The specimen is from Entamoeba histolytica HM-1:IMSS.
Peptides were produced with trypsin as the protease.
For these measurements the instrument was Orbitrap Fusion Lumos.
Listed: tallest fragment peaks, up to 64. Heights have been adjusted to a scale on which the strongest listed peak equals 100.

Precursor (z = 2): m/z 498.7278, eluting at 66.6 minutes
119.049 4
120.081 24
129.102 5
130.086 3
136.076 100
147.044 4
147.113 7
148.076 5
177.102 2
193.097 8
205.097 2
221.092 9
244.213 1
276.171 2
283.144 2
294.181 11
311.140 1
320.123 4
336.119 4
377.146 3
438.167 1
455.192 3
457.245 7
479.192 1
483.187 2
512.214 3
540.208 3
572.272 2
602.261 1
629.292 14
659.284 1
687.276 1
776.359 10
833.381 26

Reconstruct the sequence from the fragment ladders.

Precursor record: m/z 498.7278 | charge 2+ | neutral mass 995.441 Da.

Reading the y ions from the C-terminus, with water plus a proton (19.018) as the start:
y1 147.113: +128.095 = K
y2 294.181: +147.068 = F
y3 457.245: +163.064 = Y
y4 572.272: +115.027 = D
y5 629.292: +57.020 = G
y6 776.359: +147.067 = F
y7 833.381: +57.022 = G
Intact peptide (MH+) less the final y ion: 163.07 = Y

With a proton (1.007) as the starting point, the b ladder from the N-terminus reads:
b2 221.092: +220.085 = tentatively G + Y, order unknown
b 540.208: +319.116 = a gap, left open
Interval from the last b ion to the full peptide (MH+ less H2O): 438.23 = a gap, left open

The matching peptide is YGFGDYFK; 995.439 Da is its calculated mass.

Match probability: 0.99
What each peak is: {"imm. F": 120.081, "y1-H2O": 129.102, "y1-NH3": 130.086, "imm. Y": 136.076, "y1": 147.113, "int GF-CO": 177.102, "a2": 193.097, "int GF": 205.097, "b2": 221.092, "y2-H2O": 276.171, "int YF-CO": 283.144, "y2": 294.181, "int YF": 311.140, "int FGD": 320.123, "int GDY": 336.119, "int GFGD": 377.146, "y3": 457.245, "int FGDY": 483.187, "a5": 512.214, "b5": 540.208, "y4": 572.272, "y5": 629.292, "y6": 776.359, "y7": 833.381}